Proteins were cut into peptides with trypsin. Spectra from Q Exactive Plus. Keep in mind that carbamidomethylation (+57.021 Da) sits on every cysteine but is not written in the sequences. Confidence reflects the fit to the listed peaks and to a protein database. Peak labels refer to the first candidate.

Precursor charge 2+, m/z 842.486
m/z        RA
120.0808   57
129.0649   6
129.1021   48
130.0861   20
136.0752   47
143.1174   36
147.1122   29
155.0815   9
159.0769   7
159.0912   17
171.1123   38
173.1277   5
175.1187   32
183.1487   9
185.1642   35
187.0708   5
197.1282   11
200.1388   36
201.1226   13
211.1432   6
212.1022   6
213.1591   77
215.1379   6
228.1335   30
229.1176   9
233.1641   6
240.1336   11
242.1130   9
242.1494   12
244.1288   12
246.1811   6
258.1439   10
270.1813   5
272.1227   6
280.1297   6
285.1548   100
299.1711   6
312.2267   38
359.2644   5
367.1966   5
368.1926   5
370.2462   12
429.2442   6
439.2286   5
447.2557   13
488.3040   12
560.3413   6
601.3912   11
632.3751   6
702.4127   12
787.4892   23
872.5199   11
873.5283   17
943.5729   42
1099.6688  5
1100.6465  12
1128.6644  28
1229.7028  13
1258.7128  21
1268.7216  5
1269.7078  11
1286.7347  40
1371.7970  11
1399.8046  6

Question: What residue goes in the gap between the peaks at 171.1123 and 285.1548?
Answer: A residue mass of 114.0429, that of asparagine (N), matches the observed gap of 114.0425.

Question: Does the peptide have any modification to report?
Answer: None to report.

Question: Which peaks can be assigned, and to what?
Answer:
y1-H2O 129.1021
y1-NH3 130.0861
a2 143.1174
y1 147.1122
b2 171.1123
int(GVS) 244.1288
y2 246.1811
b3 285.1548
y3 359.2644
y4 488.3040
y5 601.3912
y7 787.4892
y9 943.5729
y11 1128.6644
y12 1229.7028
y13-H2O 1268.7216
y13-NH3 1269.7078
y13 1286.7347
y14 1399.8046

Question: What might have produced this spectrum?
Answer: {"AVNLGTGQGVSVLELVK": 0.99}

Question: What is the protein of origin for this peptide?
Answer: UDP-glucose 4-epimerase (GALE1, B5Y3S0), residues 269 to 285.

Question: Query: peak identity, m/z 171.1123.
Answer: m/z 171.1123 corresponds to b2, i.e. the first 2 residues (AV), charge 1+.

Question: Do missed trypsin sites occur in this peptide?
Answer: There are none.